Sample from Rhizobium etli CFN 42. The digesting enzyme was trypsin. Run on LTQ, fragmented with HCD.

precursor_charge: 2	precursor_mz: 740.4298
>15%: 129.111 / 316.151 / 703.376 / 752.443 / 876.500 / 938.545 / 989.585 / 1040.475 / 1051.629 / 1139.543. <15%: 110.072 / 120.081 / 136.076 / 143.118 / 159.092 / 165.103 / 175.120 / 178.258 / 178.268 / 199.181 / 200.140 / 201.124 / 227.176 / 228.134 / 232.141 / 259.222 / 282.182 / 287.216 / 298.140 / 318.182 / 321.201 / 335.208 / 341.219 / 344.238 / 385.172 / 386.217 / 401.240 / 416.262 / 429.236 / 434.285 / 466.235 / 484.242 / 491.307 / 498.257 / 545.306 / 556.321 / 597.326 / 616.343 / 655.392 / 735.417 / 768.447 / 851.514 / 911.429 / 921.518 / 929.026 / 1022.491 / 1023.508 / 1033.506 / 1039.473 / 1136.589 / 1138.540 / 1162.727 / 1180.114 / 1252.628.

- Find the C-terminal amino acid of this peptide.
  Residue: asparagine (N).

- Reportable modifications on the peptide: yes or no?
  Modifications to report: none.

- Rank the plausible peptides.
  * LSDILSVPVAVRPN, probability 99%

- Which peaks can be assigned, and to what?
  752.44 → y7
938.55 → y9
316.15 → b3
1051.63 → y10
429.24 → b4
735.42 → y7-NH3
851.51 → y8
401.24 → a4
298.14 → b3-H2O
201.12 → b2
556.32 → y5
921.52 → y9-NH3
386.22 → y3
655.39 → y6

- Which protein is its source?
  Malate synthase G (glcB, Q2KE51), residues 571 to 584.

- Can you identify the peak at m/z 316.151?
  m/z 316.151 is labelled b3, which refers to the first 3 residues (LSD), charge 1+.

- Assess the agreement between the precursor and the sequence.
  Taking 740.4301 as the calculated m/z, the error equals -0.4 ppm.